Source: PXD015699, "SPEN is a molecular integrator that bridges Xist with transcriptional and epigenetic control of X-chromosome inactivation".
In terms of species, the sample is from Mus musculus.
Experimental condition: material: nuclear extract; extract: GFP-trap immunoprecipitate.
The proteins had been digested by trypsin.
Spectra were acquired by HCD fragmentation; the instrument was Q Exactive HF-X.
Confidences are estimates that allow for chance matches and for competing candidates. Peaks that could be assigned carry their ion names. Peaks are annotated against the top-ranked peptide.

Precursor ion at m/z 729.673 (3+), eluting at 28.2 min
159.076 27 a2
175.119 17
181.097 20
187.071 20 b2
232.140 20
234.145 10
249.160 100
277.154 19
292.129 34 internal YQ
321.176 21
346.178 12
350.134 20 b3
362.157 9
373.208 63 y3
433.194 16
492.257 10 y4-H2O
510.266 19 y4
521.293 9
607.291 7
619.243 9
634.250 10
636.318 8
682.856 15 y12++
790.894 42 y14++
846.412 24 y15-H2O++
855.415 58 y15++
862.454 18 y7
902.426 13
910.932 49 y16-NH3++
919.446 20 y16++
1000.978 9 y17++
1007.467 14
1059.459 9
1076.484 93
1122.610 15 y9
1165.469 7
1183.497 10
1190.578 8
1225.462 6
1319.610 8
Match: DAYQESENGAFLSHKHPEK
P(correct): 99%
Modifications: none; Elemental formula: C95H139N27O33; Calculated mass: 2186.0029 Da; Cleavages seen: 9 of 18; Protein match: AT-rich interactive domain-containing protein 5B (Arid5b, Q8BM75); Position in protein: 860-878; Taxon: Mus musculus; Observed mass: 2185.997 Da